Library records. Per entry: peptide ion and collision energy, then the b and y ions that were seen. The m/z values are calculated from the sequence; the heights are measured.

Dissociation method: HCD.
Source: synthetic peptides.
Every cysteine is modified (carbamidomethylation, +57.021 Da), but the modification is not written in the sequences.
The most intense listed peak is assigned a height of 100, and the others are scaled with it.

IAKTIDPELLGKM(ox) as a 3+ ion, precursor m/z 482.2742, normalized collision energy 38
166.053  47 y1;
185.128  17 b2;
232.631  3 y4^2;
289.173  1 y5^2;
294.148  36 y2;
313.223  10 b3;
321.695  6 b6^2;
351.170  100 y3;
370.221  7 b7^2;
402.220  8 y7^2;
414.271  18 b4;
434.742  1 b8^2;
464.254  53 y4;
527.355  9 b5;
577.338  23 y5;
642.382  31 b6;
666.366  1 y12^2;
706.380  4 y6;
739.435  6 b7;
803.433  6 y7;
868.477  14 b8;
981.562  2 b9

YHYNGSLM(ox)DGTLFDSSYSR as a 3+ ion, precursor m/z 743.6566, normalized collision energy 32
175.119  12 y1;
301.130  22 b2;
425.214  9 y3;
464.193  17 b3;
512.246  19 y4;
578.236  7 b4;
599.278  50 y5;
714.305  61 y6;
835.373  20 b7;
861.374  100 y7;
974.458  35 y8;
982.409  10 b8;
1132.527  11 y10;
1247.554  9 y11;
1255.505  9 b11

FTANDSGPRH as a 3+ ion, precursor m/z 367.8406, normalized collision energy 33
156.077  60 y1;
205.119  10 y3^2;
249.123  17 b2;
277.146  18 y5^2;
312.178  9 y2;
391.681  21 y7^2;
409.231  33 y3;
427.199  10 y8^2;
466.252  83 y4;
477.723  10 y9^2;
553.284  100 y5;
668.311  72 y6;
782.354  72 y7;
853.391  9 y8

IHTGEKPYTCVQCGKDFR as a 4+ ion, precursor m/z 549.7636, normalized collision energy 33
175.119  6 y1;
251.150  76 b2;
311.669  3 y5^2;
322.187  100 y2;
352.198  8 b3;
382.208  2 b7^2;
391.684  7 y6^2;
409.219  1 b4;
437.214  13 y3;
455.714  3 y7^2;
463.740  1 b8^2;
505.248  7 y8^2;
510.899  16 y12^3;
514.264  3 b9^2;
538.262  6 b5;
553.597  5 y13^3;
565.309  4 y4;
585.263  15 y9^2;
587.280  2 b15^3;
594.279  4 b10^2;
596.612  1 y14^3;
615.619  9 y15^3;
622.331  22 y5;
635.787  31 y10^2;
643.814  2 b11^2;
649.301  47 y16^3;
666.357  2 b6;
694.988  5 y17^3;
717.319  17 y11^2;
765.845  50 y12^2;
782.361  31 y6;
829.893  4 y13^2;
894.414  4 y14^2;
910.420  21 y7;
922.925  1 y15^2;
1009.488  7 y8;
1169.519  5 y9;
1270.567  4 y10;
1433.630  1 y11

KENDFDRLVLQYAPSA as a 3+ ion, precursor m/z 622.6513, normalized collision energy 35
177.087  12 y2;
258.145  2 b2;
274.140  100 y3;
345.177  4 y4;
453.209  2 b7^2;
487.215  3 b4;
509.751  4 b8^2;
559.285  14 b9^2;
615.828  18 b10^2;
616.835  4 y11^2;
679.857  47 b11^2;
747.883  10 y13^2;
761.388  18 b12^2;
796.907  12 b13^2;
1117.564  3 b9;
1230.648  3 b10;
1358.706  1 b11